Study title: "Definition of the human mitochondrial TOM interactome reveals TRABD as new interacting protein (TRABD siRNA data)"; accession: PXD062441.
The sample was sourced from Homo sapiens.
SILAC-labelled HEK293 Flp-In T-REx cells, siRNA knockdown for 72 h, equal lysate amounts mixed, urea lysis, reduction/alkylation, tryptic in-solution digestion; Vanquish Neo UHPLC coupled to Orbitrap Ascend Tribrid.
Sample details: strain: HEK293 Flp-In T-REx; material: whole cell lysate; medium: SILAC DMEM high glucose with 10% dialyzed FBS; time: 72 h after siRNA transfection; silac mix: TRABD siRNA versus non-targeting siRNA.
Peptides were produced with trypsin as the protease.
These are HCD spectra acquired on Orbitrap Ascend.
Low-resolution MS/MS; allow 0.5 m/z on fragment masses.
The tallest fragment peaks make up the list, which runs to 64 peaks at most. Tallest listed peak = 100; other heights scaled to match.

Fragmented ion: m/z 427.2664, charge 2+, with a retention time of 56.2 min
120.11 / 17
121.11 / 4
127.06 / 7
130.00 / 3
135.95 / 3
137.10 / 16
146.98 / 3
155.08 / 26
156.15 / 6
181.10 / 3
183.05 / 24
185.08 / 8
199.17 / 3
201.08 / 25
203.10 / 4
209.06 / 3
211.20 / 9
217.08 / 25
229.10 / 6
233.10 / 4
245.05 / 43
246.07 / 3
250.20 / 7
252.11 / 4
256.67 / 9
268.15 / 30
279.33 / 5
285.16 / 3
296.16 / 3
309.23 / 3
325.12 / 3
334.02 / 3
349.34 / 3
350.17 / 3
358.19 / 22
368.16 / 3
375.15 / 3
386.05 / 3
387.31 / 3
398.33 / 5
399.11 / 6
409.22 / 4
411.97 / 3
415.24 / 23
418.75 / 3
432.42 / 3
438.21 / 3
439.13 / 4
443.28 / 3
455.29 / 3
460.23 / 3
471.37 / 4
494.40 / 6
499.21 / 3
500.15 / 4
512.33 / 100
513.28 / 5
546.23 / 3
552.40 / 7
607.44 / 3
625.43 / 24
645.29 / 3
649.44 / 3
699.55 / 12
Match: EVIPFLK(+8)
How sure: very high, 99%
Close rivals: none found
Modified residues: a heavy SILAC label on K7; Molecular formula: C36[13C]6H68N6[15N]2O10; Monoisotopic mass: 852.5200 Da; Order not fixed by the main ion series: E1-V2
Peak identities: 120.11 immonium F, 137.10 y1-H2O, 155.08 y1, 201.08 a2, 211.20 b2-H2O, 229.10 b2, 250.20 y2-H2O, 256.67 y4 2+, 268.15 y2, 415.24 y3, 512.33 y4, 513.28 y4 isotope, 625.43 y5